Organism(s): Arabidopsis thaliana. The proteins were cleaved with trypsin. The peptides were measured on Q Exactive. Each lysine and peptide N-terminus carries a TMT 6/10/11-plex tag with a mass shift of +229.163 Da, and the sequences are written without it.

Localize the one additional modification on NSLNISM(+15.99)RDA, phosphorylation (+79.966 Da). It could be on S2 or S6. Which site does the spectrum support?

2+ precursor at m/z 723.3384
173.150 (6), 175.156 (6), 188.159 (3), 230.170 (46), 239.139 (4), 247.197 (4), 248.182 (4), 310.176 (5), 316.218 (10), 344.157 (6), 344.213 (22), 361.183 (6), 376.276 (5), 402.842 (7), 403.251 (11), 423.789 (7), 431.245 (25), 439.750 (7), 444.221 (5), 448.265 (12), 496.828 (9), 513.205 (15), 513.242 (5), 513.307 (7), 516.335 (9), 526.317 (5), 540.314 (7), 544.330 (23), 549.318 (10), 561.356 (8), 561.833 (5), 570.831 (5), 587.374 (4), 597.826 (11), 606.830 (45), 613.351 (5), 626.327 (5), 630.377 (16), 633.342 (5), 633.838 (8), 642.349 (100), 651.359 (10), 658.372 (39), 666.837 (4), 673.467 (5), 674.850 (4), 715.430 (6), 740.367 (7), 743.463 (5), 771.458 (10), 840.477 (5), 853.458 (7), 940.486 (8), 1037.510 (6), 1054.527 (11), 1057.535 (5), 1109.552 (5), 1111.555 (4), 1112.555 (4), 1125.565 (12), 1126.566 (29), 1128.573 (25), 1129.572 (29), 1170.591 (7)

NSLNIS(+79.97)M(+15.99)RDA, with S6 as the site. Localization to S6 is in line with b(2) at 431.245, b(3) at 544.330 and b(4) at 658.372; localization to S2 is not.

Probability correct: 0.99
Peak assignments:
230.17 → intact tag
316.22 → a(1)
344.16 → y(3)-NH3
344.21 → b(1)
361.18 → y(3)
403.25 → a(2)
431.25 → b(2)
444.22 → y(4)-CH4SO
516.34 → a(3)
526.32 → b(3)-H2O
544.33 → b(3)
630.38 → a(4)
658.37 → b(4)
743.46 → a(5)
771.46 → b(5)
840.48 → b(6)-H3PO4